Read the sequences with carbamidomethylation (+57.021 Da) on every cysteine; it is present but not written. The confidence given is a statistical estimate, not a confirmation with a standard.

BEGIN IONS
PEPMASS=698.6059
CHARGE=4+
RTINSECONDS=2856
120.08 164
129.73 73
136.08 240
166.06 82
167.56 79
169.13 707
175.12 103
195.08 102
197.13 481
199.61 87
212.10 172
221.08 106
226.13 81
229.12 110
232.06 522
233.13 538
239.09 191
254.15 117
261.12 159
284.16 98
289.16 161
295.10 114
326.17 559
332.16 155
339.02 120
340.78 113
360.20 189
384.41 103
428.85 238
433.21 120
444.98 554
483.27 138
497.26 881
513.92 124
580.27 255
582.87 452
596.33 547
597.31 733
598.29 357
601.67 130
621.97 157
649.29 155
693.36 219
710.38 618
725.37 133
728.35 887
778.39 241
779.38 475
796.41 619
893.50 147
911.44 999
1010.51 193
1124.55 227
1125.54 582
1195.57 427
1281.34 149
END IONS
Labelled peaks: Imm-Y at 136.08, internal-PV-CO at 169.13, y1 at 175.12, b2-NH3 at 195.08, internal-PV at 197.13, b2 at 212.10, internal-VE at 229.12, internal-PY-CO at 233.13, internal-PY at 261.12, internal-SPV at 284.16, y2 at 289.16, internal-PVE at 326.17, internal-PYA at 332.16, y3 at 360.20, internal-TPYA at 433.21, y4 at 497.26, b6-NH3 at 580.27, y5 at 596.33, b6 at 597.31, y11^2 at 598.29, b7-NH3 at 693.36, b7 at 710.38, y6 at 725.37, y13^2 at 728.35, y7-H2O at 778.39, y7-NH3 at 779.38, y7 at 796.41, y8 at 911.44, y9 at 1010.51, y10 at 1124.55, y11 at 1195.57
Likeliest peptide: NPNSAILLSPVETPYANVDAEVHANR
Match probability: 99%
Molecular formula: C121H191N35O41
Monoisotopic mass: 2790.3937 Da
Precursor error: +0.3 ppm
Matched intensity: 71%
Cleavages seen: 15 of 25
Protein match: Syntabulin (SYBU, Q9NX95)
Position in protein: 547-572
Residues whose order the peaks leave open: N1-P2, N3-I6, L8-T13, P14-Y15

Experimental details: Sample origin: Homo sapiens. Protease: trypsin. Fragmented using HCD.